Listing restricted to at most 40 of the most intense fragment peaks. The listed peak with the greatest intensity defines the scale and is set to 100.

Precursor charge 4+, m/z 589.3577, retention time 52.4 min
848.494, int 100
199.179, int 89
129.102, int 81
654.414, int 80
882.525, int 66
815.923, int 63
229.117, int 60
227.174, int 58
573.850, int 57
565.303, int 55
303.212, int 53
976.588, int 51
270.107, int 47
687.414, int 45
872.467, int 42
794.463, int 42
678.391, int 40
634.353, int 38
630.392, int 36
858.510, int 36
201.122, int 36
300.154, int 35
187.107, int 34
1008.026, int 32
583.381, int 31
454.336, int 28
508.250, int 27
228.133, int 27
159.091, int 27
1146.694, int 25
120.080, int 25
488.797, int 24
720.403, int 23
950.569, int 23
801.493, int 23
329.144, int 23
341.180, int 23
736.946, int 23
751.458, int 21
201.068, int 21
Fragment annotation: 120.080 = imm F, 129.102 = y1-H2O, 199.179 = int(LL-CO), 201.122 = int(VE-CO), 227.174 = int(LL), 228.133 = int(NI), 229.117 = int(VE), 300.154 = int(VEA), 303.212 = y2, 329.144 = int(DVN), 454.336 = b4, 488.797 = y8++, 565.303 = y4, 573.850 = y10++, 583.381 = b5, 630.392 = y11++, 654.414 = b6, 678.391 = y5, 687.414 = y12++, 736.946 = y13++, 794.463 = y14++, 848.494 = y7, 882.525 = b8, 976.588 = y8, 1146.694 = y10
Peptide: KLLVEALDVNIGIKGLIFDRK, 99%
Molecular formula: C109H188N28O29; Calculated mass: 2353.4097 Da; Precursor mass error: -3.4 ppm; From protein: Gamma-butyrobetaine dioxygenase (BBOX1, O75936); Residues: 52-72; Taxon: Homo sapiens; Measured neutral mass: 2353.402 Da

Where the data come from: The specimen is from Homo sapiens. Digestion was done with trypsin. Acquired with HCD fragmentation.